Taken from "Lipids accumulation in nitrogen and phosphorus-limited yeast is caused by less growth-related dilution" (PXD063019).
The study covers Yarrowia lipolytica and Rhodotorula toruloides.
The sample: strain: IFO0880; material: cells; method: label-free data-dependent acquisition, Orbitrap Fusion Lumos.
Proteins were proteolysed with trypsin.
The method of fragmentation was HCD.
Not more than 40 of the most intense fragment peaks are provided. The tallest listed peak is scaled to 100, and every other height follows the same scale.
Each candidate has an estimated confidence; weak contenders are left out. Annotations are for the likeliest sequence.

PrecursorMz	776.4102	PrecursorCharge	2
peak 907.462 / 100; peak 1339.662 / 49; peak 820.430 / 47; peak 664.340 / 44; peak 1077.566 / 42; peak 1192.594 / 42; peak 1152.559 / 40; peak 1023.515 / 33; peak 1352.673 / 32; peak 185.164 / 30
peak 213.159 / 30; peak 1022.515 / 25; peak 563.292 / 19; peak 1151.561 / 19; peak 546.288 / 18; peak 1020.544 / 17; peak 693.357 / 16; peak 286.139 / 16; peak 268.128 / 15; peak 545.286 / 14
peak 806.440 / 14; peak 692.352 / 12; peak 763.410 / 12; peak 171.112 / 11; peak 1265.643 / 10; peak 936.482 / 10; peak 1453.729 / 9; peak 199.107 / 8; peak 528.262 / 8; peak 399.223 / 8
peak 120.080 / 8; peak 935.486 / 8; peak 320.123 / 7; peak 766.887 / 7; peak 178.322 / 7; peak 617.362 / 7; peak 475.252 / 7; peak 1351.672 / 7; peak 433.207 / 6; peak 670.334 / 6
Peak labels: 120.080 is immonium F, 171.112 is internal GL, 185.164 is a2, 213.159 is b2, 286.139 is internal DGL, 320.123 is internal FDG, 433.207 is internal LFDG, 475.252 is b4, 563.292 is y5, 664.340 is y6, 670.334 is y13(2+), 763.410 is y7, 820.430 is y8, 907.462 is y9, 1020.544 is y10, 1077.566 is y11, 1192.594 is y12, 1339.662 is y13
ID: VLFDGLSGVTGPYAR
Est. probability: 0.99
Not ruled out: n/a
Chemical formula: C71H110N18O21
Calculated monoisotopic mass: 1550.8093 Da
Matched intensity: 60%
Cleavages seen: 9 of 14
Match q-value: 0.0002
Observed mass: 1550.806 Da
Cleavage: one end was not made by the enzyme